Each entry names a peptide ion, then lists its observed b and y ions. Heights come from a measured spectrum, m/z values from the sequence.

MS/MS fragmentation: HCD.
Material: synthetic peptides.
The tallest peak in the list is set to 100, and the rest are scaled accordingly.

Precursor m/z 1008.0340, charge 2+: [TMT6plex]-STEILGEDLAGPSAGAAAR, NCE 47
175.119  68 <y1>
246.156  9 <y2>
317.202  60 <b1>
388.230  7 <y4>
418.250  40 <b2>
445.252  9 <y5>
516.289  6 <y6>
547.292  100 <b3>
603.321  2 <y7>
660.377  27 <b4>
700.374  5 <y8>
757.395  6 <y9>
773.461  11 <b5>
828.432  5 <y10>
830.482  6 <b6>
941.516  17 <y11>
959.525  3 <b7>
1056.543  4 <y12>
1074.552  15 <b8>
1187.636  2 <b9>
1242.607  2 <y14>
1355.691  1 <y15>

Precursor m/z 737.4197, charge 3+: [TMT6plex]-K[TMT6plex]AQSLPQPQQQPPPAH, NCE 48
156.077  82 <y1>
227.114  19 <y2>
294.218  6 <b1^2>
324.167  44 <y3>
329.736  11 <b2^2>
393.766  53 <b3^2>
421.219  86 <y4>
437.282  100 <b4^2>
493.824  80 <b5^2>
500.254  2 <y9^2>
518.272  27 <y5>
542.350  9 <b6^2>
587.428  23 <b1>
606.379  32 <b7^2>
654.906  1 <b8^2>
658.465  12 <b2>
786.524  17 <b3>
873.556  21 <b4>
986.640  14 <b5>
1211.751  4 <b7>

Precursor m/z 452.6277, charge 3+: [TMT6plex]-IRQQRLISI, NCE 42
132.102  100 <y1>
219.134  88 <y2>
250.181  56 <b2^2>
314.211  38 <b3^2>
343.254  63 <b1>
378.240  75 <b4^2>
456.290  38 <b5^2>
499.355  19 <b2>
507.314  12 <y8^2>
512.833  25 <b6^2>
627.414  12 <b3>
729.462  6 <y6>
755.473  31 <b4>
857.520  19 <y7>

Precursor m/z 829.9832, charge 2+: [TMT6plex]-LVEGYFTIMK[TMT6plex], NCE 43
343.254  46 <b1>
376.276  100 <y1>
442.323  18 <b2>
507.316  17 <y2>
571.365  13 <b3>
620.400  5 <y3>
628.387  10 <b4>
721.448  6 <y4>
791.450  9 <b5>
868.516  3 <y5>
938.518  5 <b6>
1031.580  1 <y6>
1039.566  5 <b7>
1088.601  2 <y7>
1152.650  4 <b8>
1217.644  1 <y8>

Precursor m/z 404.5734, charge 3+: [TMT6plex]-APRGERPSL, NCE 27
132.102  50 <y1>
277.684  100 <b3^2>
301.207  100 <b1>
316.187  50 <y3>
370.716  75 <b5^2>
448.767  50 <b6^2>
456.257  25 <y8^2>
472.288  25 <y4>
658.352  75 <y6>

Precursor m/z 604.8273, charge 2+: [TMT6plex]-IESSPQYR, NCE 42
175.119  70 <y1>
338.182  13 <y2>
343.254  33 <b1>
466.241  4 <y3>
472.297  33 <b2>
559.329  40 <b3>
563.294  25 <y4>
646.361  100 <b4>
650.326  8 <y5>
737.358  36 <y6>
866.400  35 <y7>
871.472  26 <b6>

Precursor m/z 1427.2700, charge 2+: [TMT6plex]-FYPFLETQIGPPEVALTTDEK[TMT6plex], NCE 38
376.276  43 <y1>
377.239  88 <b1>
505.318  76 <y2>
540.302  100 <b2>
620.345  20 <y3>
637.355  12 <b3>
721.393  30 <y4>
784.423  32 <b4>
822.441  35 <y5>
897.507  27 <b5>
935.525  23 <y6>
1006.562  27 <y7>
1026.550  32 <b6>
1105.630  8 <y8>
1127.597  17 <b7>
1255.656  26 <b8>
1331.726  9 <y10>
1368.740  13 <b9>
1425.762  7 <b10>
1428.778  18 <y11>
1485.800  26 <y12>
1598.884  6 <y13>

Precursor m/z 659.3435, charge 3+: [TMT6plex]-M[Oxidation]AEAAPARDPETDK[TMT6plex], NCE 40
376.276  83 <y1>
377.206  6 <b1>
409.727  8 <y5^2>
448.243  2 <b2>
491.303  19 <y2>
545.291  2 <y7^2>
577.285  6 <b3>
579.792  6 <b9^2>
580.809  3 <y8^2>
592.350  35 <y3>
628.319  13 <b10^2>
629.335  16 <y9^2>
648.322  9 <b4>
664.854  6 <y10^2>
700.373  23 <y11^2>
719.360  14 <b5>
721.393  13 <y4>
764.894  10 <y12^2>
800.412  40 <y13^2>
818.446  100 <y5>
887.449  2 <b7>
933.473  14 <y6>
1257.664  2 <y9>
1528.781  2 <y12>

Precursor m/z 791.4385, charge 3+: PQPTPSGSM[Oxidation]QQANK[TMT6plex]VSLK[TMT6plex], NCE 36
226.119  100 <b2>
323.171  2 <b3>
376.276  29 <y1>
424.219  7 <b4>
489.360  10 <y2>
516.863  6 <y5^2>
573.884  17 <y6^2>
576.392  35 <y3>
609.403  23 <y7^2>
665.325  2 <b7>
673.432  18 <y8^2>
675.460  16 <y4>
737.461  16 <y9^2>
810.979  4 <y10^2>
854.495  6 <y11^2>
883.006  13 <y12^2>
926.522  18 <y13^2>
975.048  64 <y14^2>
1025.572  8 <y15^2>
1032.718  2 <y5>
1074.098  34 <y16^2>
1146.761  8 <y6>
1217.798  10 <y7>
1345.857  2 <y8>

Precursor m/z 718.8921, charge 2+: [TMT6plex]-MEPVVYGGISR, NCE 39
175.119  45 <y1>
262.151  6 <y2>
361.211  52 <b1>
489.278  13 <y5>
490.253  87 <b2>
587.306  10 <b3>
652.341  16 <y6>
686.374  55 <b4>
751.410  10 <y7>
785.443  42 <b5>
850.478  6 <y8>
947.531  100 <y9>
1005.528  10 <b7>
1062.549  23 <b8>
1076.573  23 <y10>
1175.633  3 <b9>
1262.665  10 <b10>

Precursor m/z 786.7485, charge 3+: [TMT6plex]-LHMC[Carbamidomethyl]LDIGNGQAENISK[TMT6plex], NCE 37
240.660  1 <b2^2>
306.180  3 <b3^2>
343.254  12 <b1>
376.276  27 <y1>
386.196  24 <b4^2>
442.738  8 <b5^2>
463.308  78 <y2>
480.313  22 <b2>
500.251  100 <b6^2>
556.793  6 <b7^2>
576.392  16 <y3>
585.304  10 <b8^2>
611.354  17 <b3>
642.326  6 <b9^2>
670.836  18 <b10^2>
680.375  3 <y11^2>
690.435  25 <y4>
734.866  3 <b11^2>
770.384  4 <b12^2>
771.384  11 <b4>
819.477  18 <y5>
884.468  7 <b5>
890.514  18 <y6>
999.495  34 <b6>
1008.496  1 <y16^2>
1075.594  3 <y8>
1112.579  8 <b7>
1169.601  4 <b8>
1246.659  2 <y10>
1283.644  2 <b9>
1340.665  2 <b10>

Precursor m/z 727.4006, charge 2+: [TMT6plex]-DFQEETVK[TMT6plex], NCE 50
345.197  100 <b1>
376.276  28 <y1>
475.344  6 <y2>
492.266  20 <b2>
576.392  4 <y3>
620.324  17 <b3>
705.434  2 <y4>
749.367  11 <b4>
878.409  6 <b5>
979.457  1 <b6>

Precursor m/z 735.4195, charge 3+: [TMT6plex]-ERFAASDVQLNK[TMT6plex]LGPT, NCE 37
120.066  2 <y1>
217.118  42 <y2>
258.161  5 <b2^2>
274.140  11 <y3>
331.695  1 <b3^2>
359.213  4 <b1>
367.213  2 <b4^2>
387.224  1 <y4>
402.732  1 <b5^2>
446.248  2 <b6^2>
503.761  100 <b7^2>
515.314  5 <b2>
553.296  10 <b8^2>
617.325  29 <b9^2>
673.867  5 <b10^2>
730.888  3 <b11^2>
733.419  1 <b4>
736.420  30 <y12^2>
744.482  8 <y5>
804.457  1 <b5>
858.525  12 <y6>
891.489  1 <b6>
909.517  4 <b12^2>
971.609  6 <y7>
994.570  2 <b14^2>
1006.516  17 <b7>
1099.667  1 <y8>
1105.584  4 <b8>
1198.736  2 <y9>
1233.642  3 <b9>
1460.770  1 <b11>

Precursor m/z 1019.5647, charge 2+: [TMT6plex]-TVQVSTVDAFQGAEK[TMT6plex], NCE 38
331.218  70 <b1>
376.276  69 <y1>
430.286  56 <b2>
505.318  27 <y2>
558.345  100 <b3>
576.355  12 <y3>
633.377  45 <y4>
657.413  39 <b4>
744.445  33 <b5>
761.435  22 <y5>
845.493  16 <b6>
908.504  20 <y6>
944.561  11 <b7>
979.541  34 <y7>
1059.588  32 <b8>
1094.568  17 <y8>
1130.625  12 <b9>
1193.636  7 <y9>
1277.694  6 <b10>
1294.684  6 <y10>
1381.716  11 <y11>
1480.785  3 <y12>